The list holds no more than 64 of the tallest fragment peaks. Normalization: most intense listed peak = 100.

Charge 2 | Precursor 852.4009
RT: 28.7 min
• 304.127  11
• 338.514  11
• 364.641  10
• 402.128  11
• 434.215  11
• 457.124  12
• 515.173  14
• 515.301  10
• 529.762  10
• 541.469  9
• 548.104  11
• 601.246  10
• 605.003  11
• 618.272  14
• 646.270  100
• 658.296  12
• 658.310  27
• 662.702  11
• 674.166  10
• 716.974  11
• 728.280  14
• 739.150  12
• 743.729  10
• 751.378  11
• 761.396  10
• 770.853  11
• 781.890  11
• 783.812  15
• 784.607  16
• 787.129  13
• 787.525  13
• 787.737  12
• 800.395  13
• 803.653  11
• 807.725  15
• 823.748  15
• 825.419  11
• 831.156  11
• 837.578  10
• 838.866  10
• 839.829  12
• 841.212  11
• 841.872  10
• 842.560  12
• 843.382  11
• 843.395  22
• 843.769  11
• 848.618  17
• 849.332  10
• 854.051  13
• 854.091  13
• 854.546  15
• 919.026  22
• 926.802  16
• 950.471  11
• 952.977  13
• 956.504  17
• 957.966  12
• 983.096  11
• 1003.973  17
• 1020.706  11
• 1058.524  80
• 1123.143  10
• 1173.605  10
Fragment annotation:
658.310  y6
1058.524  y9 +PFR
529.762  y9(2+)
751.378  y13(2+)
646.270  b6
515.173  b5-H2O
770.853  b14-NH3(2+)
618.272  a6
843.395  p-H2O(2+)
Candidates:
1. SDSENLPFRPEGLDQ (60%)
Observed mass: 1702.787 Da

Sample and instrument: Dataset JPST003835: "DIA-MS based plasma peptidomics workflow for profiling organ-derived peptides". Sampled organism(s): Mus musculus. Sample conditions: material: pancreas; extract: endogenous peptide extract. The experiment did not involve protease digestion of the sample. MS instrument: timsTOF HT.